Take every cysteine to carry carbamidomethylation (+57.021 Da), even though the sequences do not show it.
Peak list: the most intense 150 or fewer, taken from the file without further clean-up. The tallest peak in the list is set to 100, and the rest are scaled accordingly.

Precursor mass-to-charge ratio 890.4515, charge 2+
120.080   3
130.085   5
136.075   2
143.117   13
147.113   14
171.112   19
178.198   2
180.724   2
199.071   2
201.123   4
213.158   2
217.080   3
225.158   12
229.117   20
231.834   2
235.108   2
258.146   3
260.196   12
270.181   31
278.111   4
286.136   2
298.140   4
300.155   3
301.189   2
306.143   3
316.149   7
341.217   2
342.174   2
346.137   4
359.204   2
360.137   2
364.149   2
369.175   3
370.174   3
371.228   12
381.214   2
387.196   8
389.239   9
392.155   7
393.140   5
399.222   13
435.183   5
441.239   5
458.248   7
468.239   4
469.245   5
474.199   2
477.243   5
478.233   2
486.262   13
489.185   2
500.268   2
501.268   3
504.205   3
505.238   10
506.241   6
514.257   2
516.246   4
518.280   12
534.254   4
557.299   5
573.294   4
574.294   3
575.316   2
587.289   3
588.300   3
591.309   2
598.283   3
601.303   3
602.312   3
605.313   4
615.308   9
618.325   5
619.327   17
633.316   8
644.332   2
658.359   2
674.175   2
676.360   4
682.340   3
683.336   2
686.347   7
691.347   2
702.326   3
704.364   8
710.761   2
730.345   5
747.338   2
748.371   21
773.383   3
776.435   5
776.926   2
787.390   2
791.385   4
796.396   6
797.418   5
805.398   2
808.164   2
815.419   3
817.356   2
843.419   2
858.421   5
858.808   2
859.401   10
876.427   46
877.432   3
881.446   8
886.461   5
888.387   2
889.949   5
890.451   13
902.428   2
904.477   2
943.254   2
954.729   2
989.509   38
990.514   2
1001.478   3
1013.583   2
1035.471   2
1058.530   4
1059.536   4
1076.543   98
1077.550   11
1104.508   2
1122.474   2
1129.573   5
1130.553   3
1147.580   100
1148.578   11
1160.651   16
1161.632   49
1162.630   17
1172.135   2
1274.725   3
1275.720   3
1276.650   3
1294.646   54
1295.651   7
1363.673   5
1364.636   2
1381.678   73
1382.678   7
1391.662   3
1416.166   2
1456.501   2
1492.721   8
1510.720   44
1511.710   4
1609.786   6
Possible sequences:
  GLVESFASLQETEEIK 99%
Molecular formula: C78H126N18O29
Calculated monoisotopic mass: 1778.8938 Da
Explained intensity: 71%
Backbone bonds with an ion: 14 of 15
Observed mass: 1778.888 Da
Peak assignments: y10 = 1147.580 | y9 = 1076.543 | y12 = 1381.678 | y11 = 1294.646 | y7 = 876.427 | y13 = 1510.720 | y8 = 989.509 | b3 = 270.181 | y6 = 748.371 | int. VE = 229.117 | b2 = 171.112 | y5 = 619.327 | y1 = 147.113 | a2 = 143.117 | b4 = 399.222 | p++ = 890.451 | y4 = 518.280 | y3-H2O = 371.228 | y2 = 260.196 | y9 13C = 1077.550 | y10 13C = 1148.578 | y7-NH3 = 859.401 | y3 = 389.239 | b6-H2O = 615.308 | b7 = 704.364 | y13-H2O = 1492.721 | b6 = 633.316 | p-H2O++ = 881.446 | b7-H2O = 686.347 | y12 13C = 1382.678 | int. VES = 316.149 | y11 13C = 1295.651 | y14 = 1609.786 | y14-H2O++ = 796.396 | b9-H2O = 886.461 | y10-H2O = 1129.573 | y7-H2O = 858.421 | y1-NH3 = 130.085 | y12-H2O = 1363.673 | int. ESFA = 435.183 | y9-H2O 13C = 1059.536 | a7 = 676.360 | int. VES-H2O = 298.140 | int. SL = 201.123 | y9-H2O = 1058.530 | b8 = 791.385 | b5-H2O = 468.239 | int. ESF-H2O = 346.137 | y7 13C = 877.432 | b8-H2O = 773.383 | imm(F) = 120.080 | y10-NH3 = 1130.553 | int. ES = 217.080 | int. SFA = 306.143 | y12-H2O++ = 682.340 | b13 = 1391.662 | y14++ = 805.398 | int. ESF = 364.149 | int. SF = 235.108 | b4-H2O = 381.214 | b9 = 904.477 | int. ES-H2O = 199.071 | y8 13C = 990.514 | y4-H2O = 500.268 | int. ETE = 360.137 | y12++ = 691.347 | int. LV = 213.158

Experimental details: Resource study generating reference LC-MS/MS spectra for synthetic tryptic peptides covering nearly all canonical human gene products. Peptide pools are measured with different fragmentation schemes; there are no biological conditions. Sample details: run type: standard. Fragmentation method: HCD. The peptides are synthetic standards.